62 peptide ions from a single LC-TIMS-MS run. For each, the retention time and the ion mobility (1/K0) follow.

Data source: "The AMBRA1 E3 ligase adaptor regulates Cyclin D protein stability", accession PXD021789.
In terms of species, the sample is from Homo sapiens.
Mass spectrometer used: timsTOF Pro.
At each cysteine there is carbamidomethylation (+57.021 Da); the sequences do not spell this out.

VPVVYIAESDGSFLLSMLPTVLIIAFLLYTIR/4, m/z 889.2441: 47.6 min, 1/K0 1.086
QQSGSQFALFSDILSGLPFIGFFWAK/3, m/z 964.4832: 47.1 min, 1/K0 1.053
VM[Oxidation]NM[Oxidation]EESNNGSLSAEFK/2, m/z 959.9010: 13.1 min, 1/K0 1.143
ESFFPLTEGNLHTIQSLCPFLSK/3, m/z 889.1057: 34.6 min, 1/K0 1.031
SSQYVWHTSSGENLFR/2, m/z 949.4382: 19.0 min, 1/K0 1.141
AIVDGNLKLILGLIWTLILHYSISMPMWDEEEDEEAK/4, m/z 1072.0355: 47.2 min, 1/K0 1.028
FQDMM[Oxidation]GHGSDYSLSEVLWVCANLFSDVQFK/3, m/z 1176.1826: 39.7 min, 1/K0 1.152
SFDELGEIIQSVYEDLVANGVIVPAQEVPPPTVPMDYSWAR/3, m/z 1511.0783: 47.1 min, 1/K0 1.255
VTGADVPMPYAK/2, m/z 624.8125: 16.1 min, 1/K0 0.947
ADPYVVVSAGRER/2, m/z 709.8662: 8.3 min, 1/K0 1.000
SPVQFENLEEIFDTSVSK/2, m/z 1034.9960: 33.1 min, 1/K0 1.192
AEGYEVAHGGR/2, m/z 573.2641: 1.1 min, 1/K0 0.908
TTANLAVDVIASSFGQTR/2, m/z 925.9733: 29.8 min, 1/K0 1.134
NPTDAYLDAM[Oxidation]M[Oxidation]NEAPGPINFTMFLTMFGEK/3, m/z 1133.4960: 42.9 min, 1/K0 1.114
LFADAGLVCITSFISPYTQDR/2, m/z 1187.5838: 37.1 min, 1/K0 1.264
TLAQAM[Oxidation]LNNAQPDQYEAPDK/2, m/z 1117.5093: 15.6 min, 1/K0 1.225
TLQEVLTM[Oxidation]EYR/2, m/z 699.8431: 19.9 min, 1/K0 0.993
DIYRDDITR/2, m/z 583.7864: 14.7 min, 1/K0 0.915
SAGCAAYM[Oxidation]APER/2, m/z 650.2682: 7.1 min, 1/K0 0.929
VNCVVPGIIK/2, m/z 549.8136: 18.6 min, 1/K0 0.889
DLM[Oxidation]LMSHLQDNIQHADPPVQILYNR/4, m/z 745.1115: 28.9 min, 1/K0 0.972
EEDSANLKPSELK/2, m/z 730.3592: 9.7 min, 1/K0 1.005
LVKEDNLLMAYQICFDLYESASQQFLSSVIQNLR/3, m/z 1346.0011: 46.9 min, 1/K0 1.229
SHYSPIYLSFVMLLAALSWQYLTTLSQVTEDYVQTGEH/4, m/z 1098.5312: 47.2 min, 1/K0 1.097
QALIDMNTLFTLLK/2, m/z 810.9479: 39.4 min, 1/K0 1.087
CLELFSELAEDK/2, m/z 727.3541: 28.1 min, 1/K0 1.018
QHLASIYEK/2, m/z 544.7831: 7.7 min, 1/K0 0.890
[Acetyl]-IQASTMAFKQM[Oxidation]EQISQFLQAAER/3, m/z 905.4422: 35.9 min, 1/K0 1.014
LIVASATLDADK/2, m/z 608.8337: 24.7 min, 1/K0 0.906
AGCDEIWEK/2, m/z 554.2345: 12.0 min, 1/K0 0.858
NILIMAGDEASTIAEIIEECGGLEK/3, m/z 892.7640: 42.5 min, 1/K0 1.068
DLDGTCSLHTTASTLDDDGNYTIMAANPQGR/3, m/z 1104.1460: 22.5 min, 1/K0 1.096
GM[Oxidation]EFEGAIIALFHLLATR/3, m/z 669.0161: 45.3 min, 1/K0 0.960
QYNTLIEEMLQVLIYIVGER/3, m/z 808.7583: 47.2 min, 1/K0 1.039
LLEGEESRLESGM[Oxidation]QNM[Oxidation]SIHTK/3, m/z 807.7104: 13.0 min, 1/K0 1.021
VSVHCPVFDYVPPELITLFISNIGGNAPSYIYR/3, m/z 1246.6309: 45.5 min, 1/K0 1.162
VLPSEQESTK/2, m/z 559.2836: 4.4 min, 1/K0 0.864
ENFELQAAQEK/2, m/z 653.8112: 13.0 min, 1/K0 0.955
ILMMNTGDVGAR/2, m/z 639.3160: 12.5 min, 1/K0 0.937
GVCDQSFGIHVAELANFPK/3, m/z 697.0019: 26.8 min, 1/K0 0.962
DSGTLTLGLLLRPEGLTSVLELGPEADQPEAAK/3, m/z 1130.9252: 39.1 min, 1/K0 1.158
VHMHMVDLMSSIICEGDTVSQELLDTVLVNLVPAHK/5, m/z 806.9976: 47.0 min, 1/K0 0.961
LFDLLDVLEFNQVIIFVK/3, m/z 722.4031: 47.0 min, 1/K0 0.980
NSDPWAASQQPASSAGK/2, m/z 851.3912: 11.1 min, 1/K0 1.050
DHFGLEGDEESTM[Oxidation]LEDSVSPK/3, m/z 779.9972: 19.6 min, 1/K0 0.950
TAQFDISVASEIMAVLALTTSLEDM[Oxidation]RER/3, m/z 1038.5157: 46.9 min, 1/K0 1.245
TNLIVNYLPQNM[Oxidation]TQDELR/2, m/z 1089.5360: 24.5 min, 1/K0 1.212
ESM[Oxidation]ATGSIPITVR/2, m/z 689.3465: 16.3 min, 1/K0 0.970
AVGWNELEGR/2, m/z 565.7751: 16.6 min, 1/K0 0.881
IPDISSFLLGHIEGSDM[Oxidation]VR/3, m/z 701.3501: 32.5 min, 1/K0 0.911
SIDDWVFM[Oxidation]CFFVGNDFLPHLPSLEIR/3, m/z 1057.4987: 44.3 min, 1/K0 1.052
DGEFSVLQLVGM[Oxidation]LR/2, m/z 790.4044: 36.2 min, 1/K0 1.030
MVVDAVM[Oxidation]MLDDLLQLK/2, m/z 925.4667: 43.5 min, 1/K0 1.161
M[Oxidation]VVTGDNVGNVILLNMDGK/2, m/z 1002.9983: 26.6 min, 1/K0 1.162
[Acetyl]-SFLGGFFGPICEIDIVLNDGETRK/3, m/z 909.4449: 45.4 min, 1/K0 1.093
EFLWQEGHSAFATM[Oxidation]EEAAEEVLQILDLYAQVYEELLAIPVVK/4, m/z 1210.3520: 47.1 min, 1/K0 1.235
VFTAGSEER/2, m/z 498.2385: 5.1 min, 1/K0 0.854
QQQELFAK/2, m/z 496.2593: 8.8 min, 1/K0 0.867
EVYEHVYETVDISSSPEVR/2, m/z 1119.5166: 19.6 min, 1/K0 1.248
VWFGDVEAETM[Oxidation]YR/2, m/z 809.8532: 22.7 min, 1/K0 1.059
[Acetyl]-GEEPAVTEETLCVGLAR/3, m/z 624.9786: 24.1 min, 1/K0 0.919
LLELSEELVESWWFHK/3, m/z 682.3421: 37.1 min, 1/K0 0.946